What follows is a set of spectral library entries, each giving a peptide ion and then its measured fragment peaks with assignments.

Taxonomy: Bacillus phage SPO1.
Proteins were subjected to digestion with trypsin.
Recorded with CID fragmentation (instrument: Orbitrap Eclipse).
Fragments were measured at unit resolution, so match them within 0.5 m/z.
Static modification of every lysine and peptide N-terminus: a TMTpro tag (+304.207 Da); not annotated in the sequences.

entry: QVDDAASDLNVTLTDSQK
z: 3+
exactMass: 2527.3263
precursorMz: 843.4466
mz: [451.16,452.33,507.27,517.59,521.91,528.05,539.94,544.70,575.13,578.90,585.15,594.98,610.41,619.52,646.02,646.76,665.94,667.30,670.50,689.61,694.12,706.87,707.80,716.80,733.40,742.80,751.82,757.94,758.50,759.33,760.27,762.06,762.99,764.02,766.55,767.27,770.35,771.10,781.13,781.96,783.65,789.04,790.33,799.97,803.66,807.01,807.74,809.79,810.57,811.97,812.72,814.76,816.56,822.48,823.70,824.57,825.35,826.54,833.98,848.97,849.60,852.04,858.02,861.15,862.25,864.14,874.04,874.69,882.06,882.97,883.59,904.50,922.37,932.57,943.68,966.55,975.35,980.13,983.54,994.92,995.63,1014.87,1017.41,1027.28,1039.07,1039.61,1071.04,1094.00,1096.23,1096.91,1105.92,1162.18,1180.26,1183.84,1185.32,1214.89,1215.34,1327.18,1426.52,1432.36]
intensity: [51.7,15.0,6.5,9.1,13.3,6.9,6.5,9.3,6.3,13.5,5.8,5.6,12.5,7.6,7.0,6.7,18.0,16.3,5.8,5.6,21.9,14.6,7.5,100.0,6.8,5.9,7.0,14.3,6.2,8.4,7.0,6.5,6.5,8.1,9.9,20.3,9.1,6.2,12.6,7.0,5.4,5.7,9.4,7.2,8.8,8.0,14.7,6.2,35.4,14.5,5.5,77.0,9.4,8.1,13.0,7.5,19.0,11.6,6.4,5.8,5.4,7.6,9.3,6.4,7.8,6.1,15.3,13.4,32.3,7.1,9.0,20.2,5.4,5.5,5.4,9.2,42.1,9.0,6.0,10.5,6.4,5.7,5.6,8.6,11.6,14.7,6.6,6.4,8.3,8.3,9.6,10.3,9.3,6.5,11.9,11.5,6.3,6.7,10.5,22.7]
label: ["y1+","y1+ isotope",null,null,null,null,null,null,null,"y2+",null,null,"b9++",null,null,null,"y3+","b10++",null,null,null,null,null,"b11++",null,null,null,null,null,null,null,"b4+",null,"y4-NH3+",null,"b12++",null,null,"y4+","y4+ isotope",null,null,null,null,null,null,null,null,null,null,"y12++","b13-H2O++",null,null,"b13++",null,null,null,null,null,null,null,null,null,null,"y5-H2O+","b14++",null,"y5+","y5+ isotope","y14++",null,null,null,null,null,"b16++",null,null,null,null,null,null,null,"b17++ or y17-H2O++",null,null,null,"y7+",null,null,null,null,null,null,null,null,null,null,"b11+"]
Reliability: almost certain

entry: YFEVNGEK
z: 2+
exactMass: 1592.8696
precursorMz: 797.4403
mz: [305.17,419.19,440.02,451.19,452.12,468.17,516.12,547.99,549.05,550.16,551.22,562.09,579.72,580.40,587.01,587.62,607.60,615.04,637.17,638.07,645.03,646.94,648.04,654.43,665.01,666.05,669.63,670.41,682.40,682.99,697.96,715.49,716.17,734.05,743.33,744.07,744.91,751.12,760.23,761.16,761.78,762.29,774.00,774.64,787.91,788.68,789.36,830.64,833.37,834.32,843.14,844.13,850.20,851.14,928.08,946.46,947.16,957.29,958.41,961.34,979.32,980.39,1014.27,1043.09,1044.25,1046.34,1047.83,1126.32,1127.39,1143.49,1144.89,1161.82,1174.81,1289.45,1290.51,1361.31,1362.52,1364.47,1365.58,1415.35,1416.45,1417.30,1418.43,1419.38,1420.49,1421.50,1422.33,1432.42,1433.44,1434.44,1435.46,1436.44,1437.45,1438.44,1439.49,1440.41,1441.82,1461.59,1462.36,1465.37]
intensity: [9.2,4.2,14.9,39.4,8.7,34.5,3.9,13.6,6.8,51.0,23.8,6.6,5.0,5.5,8.9,11.2,4.9,20.0,27.4,5.4,7.0,25.7,12.6,6.2,4.8,6.7,11.6,21.3,12.8,3.7,12.1,4.8,6.0,4.9,4.7,49.1,11.6,42.9,55.0,36.4,6.0,5.9,4.2,4.3,7.2,19.3,11.4,5.0,53.0,41.7,34.4,6.9,32.9,8.6,3.7,9.9,14.6,24.1,4.9,4.4,23.6,5.5,6.9,20.0,35.6,14.5,3.5,59.7,8.3,49.5,4.0,3.9,6.6,15.2,7.0,8.3,8.9,15.5,5.5,3.5,6.2,5.0,4.9,5.9,8.8,10.0,8.0,27.1,81.0,39.5,34.9,60.0,55.8,100.0,65.0,20.9,3.9,4.2,4.5,3.7]
label: [null,null,"a1+","y1+","y1+ isotope","b1+",null,null,null,null,null,"y2-H2O+",null,null,"a2+",null,null,"b2+","y3+","y3+ isotope",null,null,null,null,null,null,null,null,null,null,null,null,"a3+",null,null,"b3+","b3+ isotope","y4+",null,null,null,null,null,null,null,null,null,null,null,null,"b4+","b4+ isotope","y5+","y5+ isotope",null,null,null,"b5+","b5+ isotope","y6-H2O+","y6+","y6+ isotope","b6+",null,null,null,null,"y7+","y7+ isotope","b7+",null,null,null,null,null,null,null,null,null,null,null,null,null,null,null,null,null,null,null,null,null,null,null,null,null,null,null,null,null,null]
Reliability: almost certain

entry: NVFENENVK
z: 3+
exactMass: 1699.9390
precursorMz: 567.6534
mz: [243.92,323.14,332.67,339.15,339.69,368.15,376.44,388.22,392.29,397.09,397.76,419.15,437.23,440.17,445.41,446.13,448.75,450.21,450.69,451.20,452.25,453.28,454.22,454.85,459.53,478.88,485.37,485.98,491.45,492.11,497.47,501.85,502.69,504.20,505.08,505.88,509.94,511.06,518.14,519.38,523.23,526.01,526.99,530.18,532.78,533.56,534.21,534.79,536.28,538.57,541.13,543.11,544.66,545.68,547.17,550.19,551.23,552.62,553.55,555.37,556.26,558.75,561.54,576.44,588.01,592.61,603.06,604.06,606.58,612.09,617.37,625.95,627.23,635.33,647.19,664.25,665.20,666.40,679.79,702.79,703.36,704.38,705.26,713.96,783.15,794.09,795.11,796.31,801.15,802.03,806.16,828.25,908.31,979.27,1003.09,1038.09]
intensity: [1.0,1.2,3.7,1.5,1.3,3.5,1.3,2.9,1.7,2.2,2.1,1.0,1.0,1.2,2.6,2.2,1.5,1.8,4.0,47.9,11.9,1.4,2.8,2.0,1.3,10.6,1.5,2.1,2.8,2.0,1.0,12.9,3.0,1.6,1.2,1.2,1.9,14.2,3.8,20.4,1.3,1.1,2.2,1.6,1.6,2.2,1.9,1.1,2.2,3.3,1.6,1.5,1.8,2.2,1.2,12.0,2.9,28.0,18.8,1.5,19.3,28.2,3.2,13.4,1.5,1.3,1.8,1.2,1.1,3.7,10.6,100.0,1.8,1.5,1.9,5.3,4.2,1.7,1.1,1.6,1.9,7.5,4.0,1.1,1.7,3.9,3.1,2.1,1.8,1.1,2.3,1.8,1.4,2.3,1.9,1.2]
label: [null,null,"y3++",null,null,null,null,null,null,"y4++",null,null,null,null,null,null,null,null,null,"y1+","y1+ isotope",null,"y5++",null,null,null,null,null,null,null,null,null,null,null,null,null,null,null,"b2+","b6++",null,null,null,null,null,null,null,null,null,null,null,null,null,null,null,"y2+","y2+ isotope",null,null,null,null,null,null,"b7++",null,null,null,null,null,null,null,"b8++",null,null,null,"y3+",null,null,null,null,null,null,null,null,null,null,null,null,null,null,null,null,null,null,null,null]
Reliability: almost certain